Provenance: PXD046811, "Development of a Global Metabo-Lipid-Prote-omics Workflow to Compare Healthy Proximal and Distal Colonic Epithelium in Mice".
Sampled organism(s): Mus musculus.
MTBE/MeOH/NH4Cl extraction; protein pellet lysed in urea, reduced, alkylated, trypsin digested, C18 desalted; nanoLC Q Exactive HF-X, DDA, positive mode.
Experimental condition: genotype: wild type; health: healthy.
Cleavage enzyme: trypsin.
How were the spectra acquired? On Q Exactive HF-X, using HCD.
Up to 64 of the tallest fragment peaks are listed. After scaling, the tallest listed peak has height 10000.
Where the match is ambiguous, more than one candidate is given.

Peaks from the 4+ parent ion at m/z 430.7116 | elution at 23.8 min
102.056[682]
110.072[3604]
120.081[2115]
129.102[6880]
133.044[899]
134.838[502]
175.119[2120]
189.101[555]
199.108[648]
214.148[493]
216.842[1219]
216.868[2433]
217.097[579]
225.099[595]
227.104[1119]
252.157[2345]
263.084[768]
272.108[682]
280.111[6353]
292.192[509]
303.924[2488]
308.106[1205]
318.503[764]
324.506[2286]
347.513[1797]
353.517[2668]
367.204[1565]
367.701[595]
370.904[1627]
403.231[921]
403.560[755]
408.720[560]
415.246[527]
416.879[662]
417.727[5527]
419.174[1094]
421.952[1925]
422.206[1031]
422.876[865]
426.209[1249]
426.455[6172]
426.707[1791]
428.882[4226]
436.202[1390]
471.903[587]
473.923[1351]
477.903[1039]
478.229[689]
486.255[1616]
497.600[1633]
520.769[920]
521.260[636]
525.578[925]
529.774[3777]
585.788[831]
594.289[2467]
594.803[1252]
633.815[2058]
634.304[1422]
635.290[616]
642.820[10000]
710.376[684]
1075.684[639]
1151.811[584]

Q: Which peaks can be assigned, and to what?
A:
- y1 +R, 175.119
- y4^2+ +ATR, 252.157
- y6^2+ +TE, 367.204
- y7^2+ +T, 417.727
- y8^2+ +H, 486.255
- y8^3+, 324.506
- y9^2+ +S, 529.774
- y9^3+, 353.517
- y10^2+ +E, 594.289
- y11^2+ +P, 642.820
- y11^3+, 428.882
- y12^3+ +F, 477.903
- b3 +KC(cam)F, 436.202
- y3-17, 415.246
- y7-18^2+, 408.720
- y9-18^2+, 520.769
- y9-17^2+, 521.260
- y11-18^2+, 633.815
- y11-17^2+, 634.304
- b2-17, 272.108
- b3-17, 419.174
- precursor-18^4+, 426.209
- precursor-17^4+, 426.455
- int. PE-28, 199.108
- int. SH, 225.099
- int. PE, 227.104
- int. C(cam)F-28, 280.111
- int. C(cam)F, 308.106
- imm. E, 102.056
- imm. H, 110.072
- imm. F, 120.081
- imm. C(cam), 133.044
- precursor-17^4+ iso1, 426.707

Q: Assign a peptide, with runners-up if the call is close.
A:
* KC(cam)FPESHTTEATRR (very high)

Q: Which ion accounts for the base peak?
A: mz=642.820; ion=y11^2+; description=the last 11 residues (PESHTTEATRR), charge 2+